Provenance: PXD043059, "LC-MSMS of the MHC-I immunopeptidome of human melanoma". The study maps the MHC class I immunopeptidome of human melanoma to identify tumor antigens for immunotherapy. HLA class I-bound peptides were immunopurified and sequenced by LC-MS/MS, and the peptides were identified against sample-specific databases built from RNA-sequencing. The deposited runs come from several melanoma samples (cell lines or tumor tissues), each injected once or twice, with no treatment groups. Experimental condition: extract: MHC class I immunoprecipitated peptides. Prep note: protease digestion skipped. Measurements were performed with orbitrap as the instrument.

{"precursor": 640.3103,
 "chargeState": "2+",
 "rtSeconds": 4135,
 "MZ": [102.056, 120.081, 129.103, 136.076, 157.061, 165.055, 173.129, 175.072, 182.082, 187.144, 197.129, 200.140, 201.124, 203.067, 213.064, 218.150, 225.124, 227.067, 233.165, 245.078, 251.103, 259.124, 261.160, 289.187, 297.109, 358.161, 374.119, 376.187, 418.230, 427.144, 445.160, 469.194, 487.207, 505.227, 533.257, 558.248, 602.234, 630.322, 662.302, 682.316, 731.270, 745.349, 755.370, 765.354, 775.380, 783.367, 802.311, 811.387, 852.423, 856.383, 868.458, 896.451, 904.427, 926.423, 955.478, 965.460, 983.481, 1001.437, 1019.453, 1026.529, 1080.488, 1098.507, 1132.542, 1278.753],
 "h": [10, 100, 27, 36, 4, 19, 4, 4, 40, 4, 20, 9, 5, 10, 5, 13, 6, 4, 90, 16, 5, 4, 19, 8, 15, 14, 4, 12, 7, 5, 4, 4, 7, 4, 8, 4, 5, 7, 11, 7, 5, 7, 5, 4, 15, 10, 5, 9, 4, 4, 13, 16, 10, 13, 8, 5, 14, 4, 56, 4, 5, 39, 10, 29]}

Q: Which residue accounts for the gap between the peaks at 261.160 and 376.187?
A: The peaks are 115.027 apart, matching aspartate (D) with residue mass 115.027.

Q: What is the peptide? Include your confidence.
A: FLDELEDEAKA [almost certain]

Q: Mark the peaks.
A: 218.150 = y2, 289.187 = y3, 418.230 = y4, 533.257 = y5, 662.302 = y6, 775.380 = y7, 904.427 = y8, 1019.453 = y9, 1132.542 = y10, 261.160 = b2, 376.187 = b3, 505.227 = b4, 200.140 = y2-H2O, 201.124 = y2-NH3, 1001.437 = y9-H2O, 233.165 = a2, 227.067 = int. DE-H2O, 245.078 = int. DE, 358.161 = int. LDE, 374.119 = int. EDE, 445.160 = int. EDEA, 487.207 = int. DELE, 102.056 = E immonium, 120.081 = F immonium

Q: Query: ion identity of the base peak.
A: The peak at m/z 120.081 is assigned to F immonium, which represents the immonium ion of phenylalanine.

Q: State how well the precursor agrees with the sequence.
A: Calculated m/z 640.3063 implies an error of +6.3 ppm.